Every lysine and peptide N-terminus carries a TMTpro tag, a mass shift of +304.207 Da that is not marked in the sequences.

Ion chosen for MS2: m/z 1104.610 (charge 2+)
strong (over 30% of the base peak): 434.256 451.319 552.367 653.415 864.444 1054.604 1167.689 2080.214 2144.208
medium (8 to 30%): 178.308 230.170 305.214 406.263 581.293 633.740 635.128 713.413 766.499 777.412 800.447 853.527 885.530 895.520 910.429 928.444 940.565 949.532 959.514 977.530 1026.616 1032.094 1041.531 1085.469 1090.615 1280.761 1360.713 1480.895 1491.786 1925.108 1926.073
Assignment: EM[Oxidation]M[Oxidation]LSIINSSITTK [99%]
Modified residues: oxidation on M2 and oxidation on M3
Elemental formula: C82[13C]14H168N18[15N]4O31S2
Monoisotopic mass: 2207.2038 Da
Backbone bonds with an ion: 12 of 13
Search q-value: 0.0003
Annotation: 305.214 intact tag, 406.263 a1, 434.256 b1, 451.319 y1, 552.367 y2, 581.293 b2, 653.415 y3, 766.499 y4, 777.412 b4-CH4SO, 853.527 y5, 864.444 b5-CH4SO, 910.429 b5-H2O, 928.444 b5, 940.565 y6, 977.530 b6-CH4SO, 1041.531 b6, 1054.604 y7, 1090.615 b7-CH4SO, 1167.689 y8, 1480.895 y11

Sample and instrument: The specimen is from Mus musculus. Sample details: strain: C57BL/6J; genotype: wild type; mixed in run: ages 6, 15, 24 and 30 months. Protein digestion was performed with trypsin. What were the spectra measured on? Orbitrap Fusion Lumos.